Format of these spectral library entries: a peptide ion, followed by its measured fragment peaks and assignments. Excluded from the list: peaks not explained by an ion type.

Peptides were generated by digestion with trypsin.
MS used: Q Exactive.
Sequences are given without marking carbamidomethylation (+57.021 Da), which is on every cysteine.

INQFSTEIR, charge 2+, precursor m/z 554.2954
101.070 8 imm Q
112.087 3 imm R-NH3
120.081 100 imm F
175.120 26 y_1
200.140 2 a_2
211.108 2 b_2-NH3
228.135 5 b_2
271.176 2 y_2-NH3
288.204 11 y_2
431.727 2 y_7-H2O^2+
518.296 2 y_4
605.326 17 y_5
752.398 14 y_6
863.434 2 y_7-NH3
880.460 9 y_7
994.490 4 y_8
Reliability: near certain, 99%

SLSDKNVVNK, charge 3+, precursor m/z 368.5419
129.103 61 y_1-H2O
131.082 6 y_2^2+
147.113 14 y_1
173.129 100 a_2
175.072 3 SD-CO internal
183.114 3 b_2-H2O
186.124 8 NV-CO internal
201.124 10 b_2
203.066 2 SD internal
214.119 7 NV internal
243.146 2 y_2-H2O
244.130 8 y_2-NH3
261.156 15 y_2
313.151 2 SDK-H2O internal
313.188 2 NVV internal
331.163 3 SDK internal
342.214 2 y_3-H2O
343.203 2 y_3-NH3
360.226 7 y_3
445.204 7 SDKN internal
459.296 3 y_4
556.310 2 y_5-NH3
573.340 6 y_5
701.431 5 y_6
903.495 4 y_8
Reliability: near certain, 99%

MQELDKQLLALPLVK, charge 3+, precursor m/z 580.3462
101.070 37 imm Q
102.056 8 imm E
104.054 100 imm M
129.103 56 y_1-H2O
130.087 26 y_1-NH3
147.113 37 y_1
243.080 13 b_2-NH3
246.182 35 y_2
260.107 25 b_2
282.181 9 ALP internal
310.213 24 PLV internal
359.266 6 y_3
389.149 11 b_3
395.265 4 LALP internal
423.300 4 LPLV internal
456.319 86 y_4
569.405 11 y_5
617.257 4 b_5
640.444 22 y_6
753.524 15 y_7
866.604 13 y_8
873.409 5 b_7
Reliability: near certain, 99%

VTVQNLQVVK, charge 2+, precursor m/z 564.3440
101.071 23 imm Q
129.103 32 y_1-H2O
130.086 21 y_1-NH3
147.113 35 y_1
173.128 100 a_2
183.113 46 b_2-H2O
200.140 15 VQ-CO internal
201.124 52 b_2
228.134 29 VQ internal
242.150 10 LQ internal
243.109 5 QN internal
246.182 16 y_2
282.181 10 b_3-H2O
311.172 3 TVQ-H2O internal
329.184 3 TVQ internal
341.218 4 LQV internal
342.177 7 VQN internal
345.248 12 y_3
356.193 29 QNL internal
455.259 11 VQNL internal
473.308 11 y_4
484.250 4 QNLQ internal
586.395 8 y_5
700.435 24 y_6
811.464 30 y_7-NH3
828.497 34 y_7
927.546 14 y_8
1028.604 8 y_9
Reliability: near certain, 99%

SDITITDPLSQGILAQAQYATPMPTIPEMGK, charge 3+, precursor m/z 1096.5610
101.072 4 imm Q
104.054 3 imm M
129.103 4 y_1-H2O
136.076 5 imm Y
147.113 4 y_1
171.113 3 GI internal
181.098 10 TP-H2O internal
183.150 3 PL-CO internal
187.145 8 IT-CO internal
197.129 8 IT-H2O internal
199.108 10 TP internal
201.106 9 PM-CO internal
203.067 5 b_2
204.135 9 y_2
211.144 4 PL internal
215.140 11 IT internal
227.103 16 PE internal
229.101 9 PM internal
284.198 5 GIL internal
294.182 8 PTI-H2O internal
298.177 5 PLS internal
312.193 4 PTI internal
316.151 8 b_3
328.163 4 QAQ internal
335.175 24 y_3
358.144 6 PEM internal
363.166 4 AQY internal
399.189 47 b_4-H2O
417.200 19 b_4
426.235 4 PLSQ internal
427.200 5 TPMP internal
446.206 4 y_4-H2O
464.220 4 y_4
512.276 15 b_5-H2O
530.285 5 b_5
540.288 4 PMPTI internal
543.261 4 y_5-H2O
561.272 100 y_5
596.343 6 PLSQGI internal
613.325 4 b_6-H2O
674.359 6 y_6
872.456 37 y_8
1003.496 3 y_9
1100.551 30 y_10
1201.607 5 y_11
1228.601 3 b_12
1272.641 7 y_12
1435.694 4 y_13
Reliability: near certain, 99%